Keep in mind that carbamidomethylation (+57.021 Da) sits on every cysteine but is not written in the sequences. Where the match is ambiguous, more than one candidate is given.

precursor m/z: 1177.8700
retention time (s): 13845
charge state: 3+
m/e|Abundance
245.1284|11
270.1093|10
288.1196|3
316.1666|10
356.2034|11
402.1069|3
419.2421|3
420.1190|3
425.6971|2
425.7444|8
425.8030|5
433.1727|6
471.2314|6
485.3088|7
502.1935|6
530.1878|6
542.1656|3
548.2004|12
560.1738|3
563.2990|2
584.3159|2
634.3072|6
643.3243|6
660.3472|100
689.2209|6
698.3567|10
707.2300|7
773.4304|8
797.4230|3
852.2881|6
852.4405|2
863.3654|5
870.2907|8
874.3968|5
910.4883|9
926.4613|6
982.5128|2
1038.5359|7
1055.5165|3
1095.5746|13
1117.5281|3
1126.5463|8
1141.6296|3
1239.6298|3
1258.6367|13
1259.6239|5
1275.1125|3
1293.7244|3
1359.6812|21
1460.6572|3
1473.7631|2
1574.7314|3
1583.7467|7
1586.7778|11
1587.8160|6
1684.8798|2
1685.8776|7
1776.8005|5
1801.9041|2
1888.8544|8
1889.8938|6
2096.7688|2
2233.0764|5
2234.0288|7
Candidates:
#1 DGSCSAEYIPFAPGDYDVN(deam)ITYGGAHIPGSPFR - 0.95
#2 DGSCSAEYIPFAPGDYDVNITYGGAHIPGSPFR at M+1 - 0.05
A deamidated peptide is hard to tell from a heavier isotope of the unmodified one.
PTMs: deamidation on N19; Elemental formula: C158H223N39O52S; Calculated monoisotopic mass: 3530.5725 Da; Precursor mass error: +4.4 ppm; Intensity explained: 61%; Taxon: Homo sapiens; Stretches of unproven order: D1-C4, S5-E7, P10-A12, P13-Y16, D17-V18, N19-I20, G24-A25, G29-S30, P31-R33
Peak annotations (best match): y4-NH3++ at 245.13 | int(PGD) at 270.11 | int(SAE) at 288.12 | int(PFA) at 316.17 | b4-H2O at 402.11 | y3 at 419.24 | b4 at 420.12 | int(PGDY) at 433.17 | int(PGDYD) at 548.20 | b6-H2O at 560.17 | y5 at 563.30 | y6-NH3 at 643.32 | y6 at 660.35 | b7-H2O at 689.22 | b7 at 707.23 | y7 at 773.43 | b8-H2O at 852.29 | b8 at 870.29 | y8 at 910.49 | y10 at 1038.54 | y11 at 1095.57 | y21++ at 1117.53 | y12 at 1258.64 | y24++ at 1275.11 | y13 at 1359.68 | y15 at 1587.82 | y17 at 1801.90 | y21 at 2234.03

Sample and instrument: The origin of the sample is Homo sapiens. Sample details: material: eutopic endometrial stromal cells; method: SILAC spike-in standard, Q Exactive LC-MS/MS. The peptides come from proteins digested with trypsin. These are HCD spectra.